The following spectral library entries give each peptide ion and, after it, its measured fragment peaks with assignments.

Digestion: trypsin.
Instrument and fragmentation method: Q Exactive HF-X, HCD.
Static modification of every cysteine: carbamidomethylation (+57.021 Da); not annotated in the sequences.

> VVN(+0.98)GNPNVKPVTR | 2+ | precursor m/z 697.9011
BEGIN PEAKS
129.104 8
147.115 2
171.152 53 <a2>
175.121 9 <y1>
199.147 20 <b2>
212.106 4 <int. NP>
217.209 2
226.122 5
241.133 6
244.133 5
254.165 4
259.102 4
272.129 3 <int. VN(+0.98)G>
276.171 3 <y2>
287.102 13 <int. N(+0.98)GN>
300.924 4
311.177 5 <int. PNV>
331.165 3
358.177 3
386.171 11 <int. VN(+0.98)GN>
418.837 3
439.274 5 <int. PNVK>
440.222 7
440.305 32
447.271 6 <y8-NH3++>
455.783 42 <y8++>
457.248 4 <a5>
468.215 6 <b5-NH3>
472.220 2
472.294 58 <y4>
481.215 3
485.242 11 <b5>
494.235 4
499.224 4
512.807 12 <y9++>
516.248 25
541.318 31 <y10++>
569.351 7
580.248 4
581.807 2
589.822 5 <y11-H2O++>
590.320 10 <y11-NH3++>
597.273 5
598.831 100 <y11++>
600.391 26 <y5>
613.302 17
622.854 14
639.856 5 <y12-NH3++>
648.365 29 <y12++>
680.387 12
688.897 8 <parent-H2O++>
689.395 11 <parent-H2O++ M+1>
778.386 3 <b8-NH3>
795.405 6 <b8>
813.512 6 <y7>
893.530 5 <y8-NH3>
901.482 13
910.559 64 <y8>
1024.607 5 <y9>
1064.570 4
1081.632 5 <y10>
1151.587 5
1179.634 8 <y11-NH3>
1196.653 40 <y11>
END PEAKS
Posterior probability: 0.99

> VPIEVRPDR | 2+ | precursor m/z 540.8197
BEGIN PEAKS
101.073 3
112.089 3 <imm(R-NH3)>
120.083 12
129.104 7
130.052 4
130.088 2
131.120 17
136.078 5
138.057 100
147.115 4
157.136 4
169.136 7 <a2>
175.122 47 <y1>
183.116 2
183.152 6
197.131 11 <b2>
204.137 3
211.147 4
217.085 4
232.115 11
246.131 7
249.058 30
257.099 8
260.110 5
274.126 27
282.185 6
290.056 75
321.693 13 <y5++>
340.193 3 <int. PIE>
345.671 5
373.195 4
387.206 7 <y3>
390.203 3
411.077 4
439.262 5 <b4>
442.758 3 <y7++>
461.268 2
482.280 3 <y8-H2O++>
482.772 15 <y8-NH3++>
491.285 57 <y8++>
504.249 3
531.284 3
531.815 16 <parent-H2O++>
561.271 13
583.328 6
624.369 2 <y5-H2O>
625.350 3 <y5-NH3>
626.339 5
642.380 2 <y5>
690.332 6
691.325 5
694.440 3 <b6>
708.341 32
710.381 2
754.395 7 <y6-NH3>
790.385 2
807.413 32
858.451 2
867.481 5 <y7-NH3>
884.506 3 <y7>
906.517 22 <b8>
924.525 4
964.541 3 <y8-NH3>
967.444 12
END PEAKS
Posterior probability: 0.98